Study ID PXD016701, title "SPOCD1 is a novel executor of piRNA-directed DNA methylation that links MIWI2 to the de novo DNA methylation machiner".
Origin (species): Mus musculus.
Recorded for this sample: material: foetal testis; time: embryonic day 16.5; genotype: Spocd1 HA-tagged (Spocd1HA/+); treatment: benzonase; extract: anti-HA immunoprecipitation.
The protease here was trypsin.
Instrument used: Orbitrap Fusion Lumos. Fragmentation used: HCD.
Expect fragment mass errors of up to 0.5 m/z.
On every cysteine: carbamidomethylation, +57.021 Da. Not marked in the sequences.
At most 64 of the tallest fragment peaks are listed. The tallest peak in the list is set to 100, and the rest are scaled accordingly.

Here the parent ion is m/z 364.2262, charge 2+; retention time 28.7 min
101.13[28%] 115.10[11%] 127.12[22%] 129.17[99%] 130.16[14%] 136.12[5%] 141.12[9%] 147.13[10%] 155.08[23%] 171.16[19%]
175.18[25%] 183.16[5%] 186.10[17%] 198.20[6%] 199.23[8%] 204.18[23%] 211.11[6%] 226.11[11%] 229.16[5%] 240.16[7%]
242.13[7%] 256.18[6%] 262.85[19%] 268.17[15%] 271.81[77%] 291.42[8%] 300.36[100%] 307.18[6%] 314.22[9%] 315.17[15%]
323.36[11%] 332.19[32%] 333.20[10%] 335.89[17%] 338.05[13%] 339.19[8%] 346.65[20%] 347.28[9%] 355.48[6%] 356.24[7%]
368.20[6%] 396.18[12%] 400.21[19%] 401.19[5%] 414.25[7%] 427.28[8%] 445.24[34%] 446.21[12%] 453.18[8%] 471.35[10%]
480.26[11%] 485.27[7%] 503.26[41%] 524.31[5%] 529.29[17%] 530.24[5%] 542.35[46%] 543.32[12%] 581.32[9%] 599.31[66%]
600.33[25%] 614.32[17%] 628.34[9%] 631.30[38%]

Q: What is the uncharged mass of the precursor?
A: 726.438 Da [(m/z − 1.00728) × 2].

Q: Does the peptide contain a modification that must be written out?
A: No modification to report.

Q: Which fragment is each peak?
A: 147.13 -> y1 +K, 204.18 -> y2 +G, 332.19 -> y3 +K, 445.24 -> y4 +L, 542.35 -> y5 +P, 271.81 -> y5^2, 599.31 -> y6 +G, 300.36 -> y6^2, 335.89 -> y7^2 +A, 186.10 -> b3 +GAG, 396.18 -> b5 +PL, 524.31 -> b6 +K, 581.32 -> b7 +G, 314.22 -> y3-H2O, 315.17 -> y3-NH3, 101.13 -> a2, 368.20 -> a5, 129.17 -> b2 or y1-H2O, 446.21 -> y4 13C, 543.32 -> y5 13C, 600.33 -> y6 13C

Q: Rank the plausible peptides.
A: GAGPLKGK - 0.99

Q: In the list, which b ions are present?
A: b3, b5, b6 and b7.